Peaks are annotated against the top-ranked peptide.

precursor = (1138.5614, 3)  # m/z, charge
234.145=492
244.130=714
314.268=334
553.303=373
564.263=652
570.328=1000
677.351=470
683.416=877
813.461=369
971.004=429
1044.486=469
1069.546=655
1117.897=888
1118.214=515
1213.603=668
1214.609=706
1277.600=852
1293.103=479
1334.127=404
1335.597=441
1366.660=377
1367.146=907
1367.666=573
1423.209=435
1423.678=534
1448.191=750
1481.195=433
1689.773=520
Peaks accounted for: {"234.145": "y2", "564.263": "y6", "677.351": "y7", "1277.600": "y13", "570.328": "b5", "683.416": "b6", "1213.603": "y13-CH4SO", "553.303": "b5-NH3", "813.461": "b7-NH3", "1214.609": "y13-CH4SO 13C"}
Candidates, best first:
  LVDKNIFSFYLNRDPEGQPGGELM(ox)LGGTDSK (prob. 60%)
  another sequence or form (prob. 40%)

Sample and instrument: Sample organism: Mus musculus. Proteolysis was carried out with trypsin. The peptide ions were fragmented by HCD; the mass spectrometer was Orbitrap Exploris 480.